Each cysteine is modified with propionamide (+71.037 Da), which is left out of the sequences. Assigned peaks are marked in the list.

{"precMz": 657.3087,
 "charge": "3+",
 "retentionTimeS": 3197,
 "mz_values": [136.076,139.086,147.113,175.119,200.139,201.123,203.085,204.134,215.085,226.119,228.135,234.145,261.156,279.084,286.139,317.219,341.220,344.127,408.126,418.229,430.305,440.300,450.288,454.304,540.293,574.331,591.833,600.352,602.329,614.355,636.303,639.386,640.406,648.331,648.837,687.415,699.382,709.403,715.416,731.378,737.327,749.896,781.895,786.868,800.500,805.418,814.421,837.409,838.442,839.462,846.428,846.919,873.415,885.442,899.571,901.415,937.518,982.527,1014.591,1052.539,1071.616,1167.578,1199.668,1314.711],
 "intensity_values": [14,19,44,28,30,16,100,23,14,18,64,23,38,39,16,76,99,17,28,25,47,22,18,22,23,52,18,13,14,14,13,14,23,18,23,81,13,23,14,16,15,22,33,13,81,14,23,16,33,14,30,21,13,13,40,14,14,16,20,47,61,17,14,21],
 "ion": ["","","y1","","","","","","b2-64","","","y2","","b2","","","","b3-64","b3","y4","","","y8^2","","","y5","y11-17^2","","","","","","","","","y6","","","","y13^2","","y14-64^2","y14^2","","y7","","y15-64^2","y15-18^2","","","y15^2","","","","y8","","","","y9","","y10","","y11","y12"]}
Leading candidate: M[Oxidation]METM[Oxidation]DQGDVIIRPSSK, 0.70; alternatively MM[Oxidation]ETM[Oxidation]DQGDVIIRPSSK, 0.25
Source protein: Transcription elongation factor SPT6 (SUPT6H, Q7KZ85); Location: 1346-1362

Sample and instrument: Source species: Homo sapiens. Sample conditions: material: anti-Flag immunoprecipitate from whole-cell lysate; extract: Flag affinity pull-down, SDS-PAGE gel bands. Digested with trypsin. Spectra from Q Exactive HF, fragmentation method HCD.